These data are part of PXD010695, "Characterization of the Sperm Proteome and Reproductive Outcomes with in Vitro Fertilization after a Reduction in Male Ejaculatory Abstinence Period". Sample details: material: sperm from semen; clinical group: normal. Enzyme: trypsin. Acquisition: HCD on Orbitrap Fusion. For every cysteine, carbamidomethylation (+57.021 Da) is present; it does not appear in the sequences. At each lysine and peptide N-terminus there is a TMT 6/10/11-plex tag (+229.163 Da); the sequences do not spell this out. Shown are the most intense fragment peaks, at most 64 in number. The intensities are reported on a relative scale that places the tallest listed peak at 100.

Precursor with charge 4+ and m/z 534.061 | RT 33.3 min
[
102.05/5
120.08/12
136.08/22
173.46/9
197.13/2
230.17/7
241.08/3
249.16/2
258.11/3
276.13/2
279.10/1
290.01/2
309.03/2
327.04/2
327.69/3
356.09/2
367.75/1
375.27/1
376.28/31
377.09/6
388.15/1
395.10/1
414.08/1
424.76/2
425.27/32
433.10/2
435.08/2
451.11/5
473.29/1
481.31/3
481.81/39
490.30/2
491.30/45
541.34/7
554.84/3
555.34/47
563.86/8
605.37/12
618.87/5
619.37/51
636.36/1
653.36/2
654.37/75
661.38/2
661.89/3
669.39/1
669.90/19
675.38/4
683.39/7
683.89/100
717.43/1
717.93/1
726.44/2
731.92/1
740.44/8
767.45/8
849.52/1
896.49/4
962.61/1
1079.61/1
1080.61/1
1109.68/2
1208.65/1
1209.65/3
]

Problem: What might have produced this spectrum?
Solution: FKDIFQEIYDK
Estimated probability: 0.99

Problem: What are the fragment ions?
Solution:
| m/z | ion |
|---|---|
| 102.05 | E immonium |
| 120.08 | F immonium |
| 136.08 | Y immonium |
| 230.17 | whole tag |
| 258.11 | internal QE |
| 276.13 | internal FQ |
| 279.10 | internal YD |
| 327.69 | y3++ |
| 367.75 | b2++ |
| 376.28 | y1 |
| 425.27 | b3++ |
| 473.29 | y2-H2O |
| 481.81 | b4++ |
| 491.30 | y2 |
| 555.34 | b5++ |
| 619.37 | b6++ |
| 636.36 | y3-H2O |
| 654.37 | y3 |
| 675.38 | b7-NH3++ |
| 683.89 | b7++ |
| 731.92 | b8-NH3++ |
| 740.44 | b8++ |
| 767.45 | y4 |
| 849.52 | b3 |
| 896.49 | y5 |
| 962.61 | b4 |
| 1109.68 | b5 |

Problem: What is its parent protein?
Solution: Isocitrate dehydrogenase [NADP] cytoplasmic (IDH1, O75874), residues 223 to 233.

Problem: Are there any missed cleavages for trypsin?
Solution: Missed sites: 1, after K2.

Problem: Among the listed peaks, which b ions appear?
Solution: b2, b3, b4, b5, b6, b7 and b8.

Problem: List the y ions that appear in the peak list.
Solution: y1, y2, y3, y4 and y5.